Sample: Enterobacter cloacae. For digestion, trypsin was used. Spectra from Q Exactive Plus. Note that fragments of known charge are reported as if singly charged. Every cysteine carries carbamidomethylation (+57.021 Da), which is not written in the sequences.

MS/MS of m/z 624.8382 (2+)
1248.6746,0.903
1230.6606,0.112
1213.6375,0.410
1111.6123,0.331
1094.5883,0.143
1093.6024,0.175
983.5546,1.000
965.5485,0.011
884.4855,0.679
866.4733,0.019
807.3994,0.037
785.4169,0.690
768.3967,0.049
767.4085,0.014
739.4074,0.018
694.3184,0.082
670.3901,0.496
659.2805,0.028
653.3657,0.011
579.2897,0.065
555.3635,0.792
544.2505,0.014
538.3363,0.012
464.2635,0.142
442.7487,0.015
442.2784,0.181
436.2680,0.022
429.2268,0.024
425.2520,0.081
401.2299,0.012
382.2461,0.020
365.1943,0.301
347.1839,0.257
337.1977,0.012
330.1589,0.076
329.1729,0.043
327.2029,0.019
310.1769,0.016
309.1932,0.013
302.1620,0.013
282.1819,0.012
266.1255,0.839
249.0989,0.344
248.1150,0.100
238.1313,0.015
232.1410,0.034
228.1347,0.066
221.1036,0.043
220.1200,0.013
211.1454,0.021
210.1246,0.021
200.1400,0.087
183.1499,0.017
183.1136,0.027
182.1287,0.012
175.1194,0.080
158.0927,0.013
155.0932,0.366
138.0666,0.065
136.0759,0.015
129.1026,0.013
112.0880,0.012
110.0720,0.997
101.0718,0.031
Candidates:
1) HQVVN(+0.98)DLPLGR (secure)
Chemical formula: C54H89N17O17
Monoisotopic mass: 1247.6622 Da
Precursor error: -0.3 ppm
Cleavages seen: 9 of 10
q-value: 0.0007
Neutral mass: 1247.662 Da
Fragment ions:
101.0718 → Imm-Q
110.0720 → Imm-H
112.0880 → Imm-R-NH3
158.0927 → y1-NH3
175.1194 → y1
183.1499 → internal LP-CO
200.1400 → internal QV-CO
211.1454 → internal LP
228.1347 → internal QV
232.1410 → y2
238.1313 → a2
248.1150 → b2-H2O
249.0989 → b2-NH3
266.1255 → b2
327.2029 → internal QVV
337.1977 → a3
347.1839 → b3-H2O
365.1943 → b3
425.2520 → y4-NH3
436.2680 → a4
442.2784 → y4
442.7487 → y8^2
464.2635 → b4
538.3363 → y5-NH3
555.3635 → y5
579.2897 → b5
653.3657 → y6-NH3
670.3901 → y6
694.3184 → b6
767.4085 → y7-H2O
768.3967 → y7-NH3
785.4169 → y7
807.3994 → b7
866.4733 → y8-H2O
884.4855 → y8
965.5485 → y9-H2O
983.5546 → y9
1093.6024 → y10-H2O
1094.5883 → y10-NH3
1111.6123 → y10
1248.6746 → precursor